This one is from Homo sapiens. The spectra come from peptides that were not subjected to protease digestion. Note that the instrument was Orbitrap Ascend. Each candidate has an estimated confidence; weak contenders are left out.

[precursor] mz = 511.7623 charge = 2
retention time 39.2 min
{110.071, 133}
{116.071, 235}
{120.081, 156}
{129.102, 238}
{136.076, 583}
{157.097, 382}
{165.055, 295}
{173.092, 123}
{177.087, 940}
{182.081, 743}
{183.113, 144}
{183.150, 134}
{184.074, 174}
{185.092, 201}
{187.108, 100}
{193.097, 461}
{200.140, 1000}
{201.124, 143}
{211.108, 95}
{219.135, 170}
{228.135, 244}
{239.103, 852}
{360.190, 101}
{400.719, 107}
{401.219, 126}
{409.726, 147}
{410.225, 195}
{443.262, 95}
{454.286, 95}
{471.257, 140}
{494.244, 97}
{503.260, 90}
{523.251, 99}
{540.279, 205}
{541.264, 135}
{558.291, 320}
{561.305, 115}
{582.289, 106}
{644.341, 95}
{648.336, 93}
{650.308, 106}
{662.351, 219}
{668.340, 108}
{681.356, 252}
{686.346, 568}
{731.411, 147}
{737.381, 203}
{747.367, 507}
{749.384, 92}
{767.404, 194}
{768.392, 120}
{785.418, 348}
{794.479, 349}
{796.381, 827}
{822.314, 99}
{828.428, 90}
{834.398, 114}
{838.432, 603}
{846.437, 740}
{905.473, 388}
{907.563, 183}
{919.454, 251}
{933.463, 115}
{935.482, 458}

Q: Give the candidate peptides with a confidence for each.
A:
1. SPTGKEFVSA | 99%

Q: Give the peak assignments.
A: 120.081 (Imm-F), 157.097 (a2), 177.087 (y2), 185.092 (b2), 360.190 (y7-H2O++), 443.262 (a5), 471.257 (b5), 582.289 (b6-H2O), 662.351 (y6-H2O), 737.381 (y7), 747.367 (b7), 828.428 (b8-H2O), 838.432 (y8), 846.437 (b8), 905.473 (a9), 933.463 (b9), 935.482 (y9)
Likely also present: NLDKNTVGY [z=2] - 182.081 (y1), 228.135 (b2), 239.103 (y2), 681.356 (y6), 686.346 (b6), 785.418 (b7), 796.381 (y7)